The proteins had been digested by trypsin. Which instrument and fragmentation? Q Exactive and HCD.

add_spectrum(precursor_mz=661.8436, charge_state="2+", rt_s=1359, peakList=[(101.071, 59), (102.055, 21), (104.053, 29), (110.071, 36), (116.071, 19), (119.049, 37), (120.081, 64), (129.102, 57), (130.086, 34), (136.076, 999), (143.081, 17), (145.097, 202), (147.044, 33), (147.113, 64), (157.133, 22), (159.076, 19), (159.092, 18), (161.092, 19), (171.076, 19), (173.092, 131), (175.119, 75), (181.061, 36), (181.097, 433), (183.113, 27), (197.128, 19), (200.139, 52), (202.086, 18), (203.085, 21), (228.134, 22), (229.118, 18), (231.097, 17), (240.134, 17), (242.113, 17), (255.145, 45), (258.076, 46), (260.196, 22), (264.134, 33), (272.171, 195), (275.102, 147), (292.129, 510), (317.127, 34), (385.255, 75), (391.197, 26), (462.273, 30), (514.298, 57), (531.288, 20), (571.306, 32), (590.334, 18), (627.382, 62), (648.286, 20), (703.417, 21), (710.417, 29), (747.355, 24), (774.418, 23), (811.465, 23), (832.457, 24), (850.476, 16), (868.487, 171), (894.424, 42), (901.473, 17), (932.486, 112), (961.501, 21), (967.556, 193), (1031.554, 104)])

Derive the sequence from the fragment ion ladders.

The 2+ precursor ion, m/z 661.8436, has neutral mass 1321.673 Da.

y ladder (C-terminus first), start = water + proton (19.018):
y1 175.119: +156.101 = R
y2 272.171: +97.052 = P
y3 385.255: +113.084 = L/I
y4 514.298: +129.043 = E
y5 627.382: +113.084 = L/I
y6 774.418: +147.036 = M(+15.99)
y8 932.486: +158.068 = perhaps A + S, or G + T (order unknown)
y9 1031.554: +99.068 = V
Beyond the last y ion, up to the whole peptide (MH+): 291.13 = perhaps Q + Y (order unknown)

Reading the b ions from the N-terminus, with a proton (1.007) as the start:
b2 292.129: +291.122 = perhaps Q + Y (order unknown)
b3 391.197: +99.068 = V

Result: <291.122>V<158.068>M[Oxidation]LELPR, incomplete where a mass is shown. I and L are not distinguished.

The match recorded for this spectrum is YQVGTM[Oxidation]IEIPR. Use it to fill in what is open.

Gap 291.122 -> YQ (291.122)
Gap 158.068 -> GT (158.069)
Peptide mass: 1321.670 Da (calculated).

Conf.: confident
Assignments: 175.119 = y1, 272.171 = y2, 385.255 = y3, 514.298 = y4, 627.382 = y5, 774.418 = y6, 932.486 = y8, 1031.554 = y9, 292.129 = b2, 391.197 = b3, 255.145 = y2-NH3, 710.417 = y6-CH4SO, 811.465 = y7-CH4SO, 868.487 = y8-CH4SO, 967.556 = y9-CH4SO, 571.306 = y10-H2O 2+, 275.102 = b2-NH3, 264.134 = a2, 159.076 = GT internal, 200.139 = QV-CO internal, 228.134 = QV internal, 101.071 = Q immonium, 102.055 = E immonium, 104.053 = M immonium, 136.076 = Y immonium